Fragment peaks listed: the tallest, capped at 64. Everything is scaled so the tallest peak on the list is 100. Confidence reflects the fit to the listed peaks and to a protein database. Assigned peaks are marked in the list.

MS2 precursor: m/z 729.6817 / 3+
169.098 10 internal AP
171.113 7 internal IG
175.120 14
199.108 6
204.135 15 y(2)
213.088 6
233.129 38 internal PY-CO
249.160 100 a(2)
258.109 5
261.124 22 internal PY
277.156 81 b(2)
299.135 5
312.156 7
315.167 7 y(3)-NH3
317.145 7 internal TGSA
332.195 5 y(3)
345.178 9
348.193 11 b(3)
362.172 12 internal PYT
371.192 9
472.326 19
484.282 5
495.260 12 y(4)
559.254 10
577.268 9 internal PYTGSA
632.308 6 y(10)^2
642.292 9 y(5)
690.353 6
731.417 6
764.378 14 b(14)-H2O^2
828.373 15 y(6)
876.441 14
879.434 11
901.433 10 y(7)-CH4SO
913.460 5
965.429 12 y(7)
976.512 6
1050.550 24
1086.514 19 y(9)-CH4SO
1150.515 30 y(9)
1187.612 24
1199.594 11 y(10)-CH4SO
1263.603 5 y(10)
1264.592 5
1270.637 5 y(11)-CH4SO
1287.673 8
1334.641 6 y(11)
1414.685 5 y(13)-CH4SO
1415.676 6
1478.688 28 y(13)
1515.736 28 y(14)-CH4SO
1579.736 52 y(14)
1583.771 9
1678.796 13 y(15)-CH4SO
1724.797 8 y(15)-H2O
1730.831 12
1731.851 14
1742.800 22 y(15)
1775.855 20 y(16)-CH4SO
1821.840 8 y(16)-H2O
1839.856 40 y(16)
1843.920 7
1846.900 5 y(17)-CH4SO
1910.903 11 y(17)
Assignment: YLAPYTGSAIGQHWM(+15.99)YQGK (confident, 99%)
Modified residues: oxidation on M15; Precursor mass error: -1.0 ppm; Explained intensity: 74%; Bond coverage: 14 of 18; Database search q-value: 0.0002

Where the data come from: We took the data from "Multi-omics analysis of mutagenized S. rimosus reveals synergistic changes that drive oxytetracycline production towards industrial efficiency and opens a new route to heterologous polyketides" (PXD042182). Source species: Streptomyces rimosus subsp. rimosus. The sample: material: cells. Protease for the digest: trypsin. Acquisition was done on Q Exactive HF. Note that fragments of known charge are reported as if singly charged.